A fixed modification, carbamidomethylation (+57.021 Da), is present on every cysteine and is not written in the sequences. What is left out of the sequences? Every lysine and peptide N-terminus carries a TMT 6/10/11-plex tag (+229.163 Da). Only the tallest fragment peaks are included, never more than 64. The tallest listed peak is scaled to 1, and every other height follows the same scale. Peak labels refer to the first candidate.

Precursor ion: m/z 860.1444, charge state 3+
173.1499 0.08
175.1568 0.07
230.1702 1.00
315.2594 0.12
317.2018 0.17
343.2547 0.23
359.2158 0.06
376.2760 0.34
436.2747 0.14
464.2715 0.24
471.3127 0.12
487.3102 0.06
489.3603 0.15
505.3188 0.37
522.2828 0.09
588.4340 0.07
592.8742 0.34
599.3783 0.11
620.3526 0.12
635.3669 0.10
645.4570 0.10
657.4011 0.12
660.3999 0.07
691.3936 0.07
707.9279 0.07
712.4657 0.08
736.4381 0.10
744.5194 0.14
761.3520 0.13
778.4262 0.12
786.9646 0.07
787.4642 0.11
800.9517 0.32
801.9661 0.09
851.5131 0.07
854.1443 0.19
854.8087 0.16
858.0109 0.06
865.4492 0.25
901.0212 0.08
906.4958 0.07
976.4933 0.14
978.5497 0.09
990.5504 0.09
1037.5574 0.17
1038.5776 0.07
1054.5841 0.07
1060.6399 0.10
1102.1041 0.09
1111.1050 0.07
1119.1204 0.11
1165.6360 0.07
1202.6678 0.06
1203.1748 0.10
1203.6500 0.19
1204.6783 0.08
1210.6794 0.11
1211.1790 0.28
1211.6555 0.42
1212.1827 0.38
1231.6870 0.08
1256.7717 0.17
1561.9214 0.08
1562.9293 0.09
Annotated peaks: tag ion (230.1702), a1 (315.2594), b1 (343.2547), y1 (376.2760), b2 (471.3127), y2-H2O (487.3102), y2 (505.3188), b6^2 (592.8742), b3 (599.3783), y3 (620.3526), b7^2 (657.4011), y4 (691.3936), b8^2 (707.9279), b4 (712.4657), b9^2 (736.4381), y5 (778.4262), b10^2 (800.9517), precursor-H2O^3 (854.1443), y6 (865.4492), b12^2 (901.0212), y7 (978.5497), y14^2 (990.5504), b15^2 (1037.5574), y15^2 (1054.5841), b16^2 (1102.1041)
Suggested sequence: LQQLKDETGELSSADEK - 99%
Mods: only the fixed ones
Mass error: +0.3 ppm
Matched intensity: 49%
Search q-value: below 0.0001

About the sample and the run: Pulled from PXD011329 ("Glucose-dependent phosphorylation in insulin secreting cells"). The sample analysed here came from Rattus norvegicus. The protease used was trypsin. Run on LTQ Orbitrap Elite.